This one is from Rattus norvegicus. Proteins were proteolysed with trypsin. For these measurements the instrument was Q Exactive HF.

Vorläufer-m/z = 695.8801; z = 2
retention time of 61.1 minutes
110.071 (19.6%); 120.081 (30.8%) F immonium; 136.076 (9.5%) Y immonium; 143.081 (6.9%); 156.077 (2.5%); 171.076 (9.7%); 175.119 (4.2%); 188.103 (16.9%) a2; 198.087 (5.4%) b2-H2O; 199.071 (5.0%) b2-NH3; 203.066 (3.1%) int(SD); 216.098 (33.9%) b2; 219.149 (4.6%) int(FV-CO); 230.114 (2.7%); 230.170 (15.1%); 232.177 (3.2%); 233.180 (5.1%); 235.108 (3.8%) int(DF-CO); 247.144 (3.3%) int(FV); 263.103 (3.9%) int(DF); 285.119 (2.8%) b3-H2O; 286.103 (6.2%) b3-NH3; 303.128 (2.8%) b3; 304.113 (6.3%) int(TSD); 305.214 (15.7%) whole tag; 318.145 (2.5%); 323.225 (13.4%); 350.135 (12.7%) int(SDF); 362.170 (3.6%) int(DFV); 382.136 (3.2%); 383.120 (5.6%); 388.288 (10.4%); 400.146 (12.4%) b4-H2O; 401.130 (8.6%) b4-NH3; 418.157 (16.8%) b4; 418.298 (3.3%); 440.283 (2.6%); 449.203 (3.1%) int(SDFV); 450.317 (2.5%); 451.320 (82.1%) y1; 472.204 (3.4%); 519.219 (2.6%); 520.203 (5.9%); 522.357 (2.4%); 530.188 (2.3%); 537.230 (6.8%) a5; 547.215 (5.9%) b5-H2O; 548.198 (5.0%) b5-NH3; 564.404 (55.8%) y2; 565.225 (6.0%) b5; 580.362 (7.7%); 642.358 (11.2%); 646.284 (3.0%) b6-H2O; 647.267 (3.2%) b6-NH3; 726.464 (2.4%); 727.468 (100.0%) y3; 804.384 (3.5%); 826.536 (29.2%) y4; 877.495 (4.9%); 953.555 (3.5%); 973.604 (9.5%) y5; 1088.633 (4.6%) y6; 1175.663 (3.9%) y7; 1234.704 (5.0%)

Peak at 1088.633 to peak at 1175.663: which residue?
For a gap of 87.030, the match is serine (S), with residue mass 87.032.

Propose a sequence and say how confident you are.
NTSDFVYLK(tmtpro)
Match confidence: 99%
Runners-up: nothing close

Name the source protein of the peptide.
Disks large homolog 1 (Dlg1, Q62696), residues 392 to 400.

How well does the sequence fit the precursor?
By calculation the m/z is 695.8805, which means an error of -0.6 ppm.

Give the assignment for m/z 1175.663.
Assignment for m/z 1175.663: y7, i.e. the last 7 residues (SDFVYLK), charge 1+.

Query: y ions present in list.
y1, y2, y3, y4, y5, y6 and y7.